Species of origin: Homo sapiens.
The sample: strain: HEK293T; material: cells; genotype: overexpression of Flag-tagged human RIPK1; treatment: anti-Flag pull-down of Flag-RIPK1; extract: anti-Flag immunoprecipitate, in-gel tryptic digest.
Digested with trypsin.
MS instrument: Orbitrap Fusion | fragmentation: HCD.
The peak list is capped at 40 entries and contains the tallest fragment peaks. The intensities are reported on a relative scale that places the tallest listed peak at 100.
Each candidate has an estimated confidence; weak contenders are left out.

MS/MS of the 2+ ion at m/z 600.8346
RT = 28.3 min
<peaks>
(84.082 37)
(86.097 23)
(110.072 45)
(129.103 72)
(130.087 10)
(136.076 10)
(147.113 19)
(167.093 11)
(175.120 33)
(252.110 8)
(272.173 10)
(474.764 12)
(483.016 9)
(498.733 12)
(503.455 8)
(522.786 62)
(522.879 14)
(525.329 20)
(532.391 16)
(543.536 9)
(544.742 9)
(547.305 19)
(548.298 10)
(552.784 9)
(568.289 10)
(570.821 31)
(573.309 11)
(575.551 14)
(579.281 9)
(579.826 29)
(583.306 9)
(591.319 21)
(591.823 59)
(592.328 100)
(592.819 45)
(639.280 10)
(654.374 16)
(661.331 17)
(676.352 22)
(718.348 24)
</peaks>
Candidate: KFRDEPRPR (confidence 98%)
Modified residues: none; Chemical formula: C52H85N19O14; Monoisotopic mass: 1199.6523 Da; Share of listed intensity explained: 28%; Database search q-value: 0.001; Protein's organism: Homo sapiens; Precursor neutral mass: 1199.655 Da; Residues whose order the peaks leave open: K1-D4, P6-R7
Fragment annotation:
- 592.328: precursor-NH3^2
- 84.082: K-NH3 immonium
- 175.120: y1
- 676.352: b5
- 525.329: y4
- 547.305: b4
- 654.374: y5
- 272.173: y2